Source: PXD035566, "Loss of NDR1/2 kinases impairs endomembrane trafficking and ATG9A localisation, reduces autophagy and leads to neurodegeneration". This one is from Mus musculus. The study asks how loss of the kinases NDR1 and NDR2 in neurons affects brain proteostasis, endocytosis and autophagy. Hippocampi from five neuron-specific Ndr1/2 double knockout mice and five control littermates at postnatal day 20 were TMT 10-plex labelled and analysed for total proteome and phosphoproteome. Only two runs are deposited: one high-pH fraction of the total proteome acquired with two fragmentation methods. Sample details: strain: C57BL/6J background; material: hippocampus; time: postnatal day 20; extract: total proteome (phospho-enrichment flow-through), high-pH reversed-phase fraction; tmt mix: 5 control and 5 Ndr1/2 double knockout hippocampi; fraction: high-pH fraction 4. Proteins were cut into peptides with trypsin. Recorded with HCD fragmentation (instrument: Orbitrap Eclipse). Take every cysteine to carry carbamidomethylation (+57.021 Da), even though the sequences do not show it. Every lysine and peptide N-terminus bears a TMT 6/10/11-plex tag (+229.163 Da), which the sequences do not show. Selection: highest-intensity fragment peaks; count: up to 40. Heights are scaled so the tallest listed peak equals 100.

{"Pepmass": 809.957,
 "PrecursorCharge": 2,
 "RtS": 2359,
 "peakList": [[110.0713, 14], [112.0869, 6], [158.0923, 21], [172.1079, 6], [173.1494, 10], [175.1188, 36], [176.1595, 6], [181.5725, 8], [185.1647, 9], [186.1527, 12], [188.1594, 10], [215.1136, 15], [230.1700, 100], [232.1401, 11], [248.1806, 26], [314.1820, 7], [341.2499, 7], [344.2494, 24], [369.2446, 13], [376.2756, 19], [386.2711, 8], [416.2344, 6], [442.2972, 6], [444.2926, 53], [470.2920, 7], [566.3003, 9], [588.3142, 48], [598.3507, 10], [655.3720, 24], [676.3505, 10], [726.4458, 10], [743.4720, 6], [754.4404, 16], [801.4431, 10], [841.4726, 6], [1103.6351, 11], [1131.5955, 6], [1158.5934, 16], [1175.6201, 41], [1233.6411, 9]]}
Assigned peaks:
mz,ion
175.12,y1
232.14,y2
444.29,y4
1233.64,y12
386.27,b1
1175.62,b9
588.31,b9 2+
158.09,y1-NH3
215.11,y2-NH3
314.18,y3-NH3
470.29,b2-NH3
598.35,b3-NH3
655.37,b4-NH3
754.44,b5-NH3
841.47,b6-NH3
1158.59,b9-NH3
801.44,parent-NH3 2+
112.09,R-NH3 immonium
230.17,tag ion
Top candidate: RTQGVSTTDLVGR [good, 90%]
Modifications: only the fixed ones; Elemental formula: C64[13C]4H120N21[15N]O23; Intensity explained: 66%; Cleavages seen: 4 of 12; Precursor neutral mass: 1617.899 Da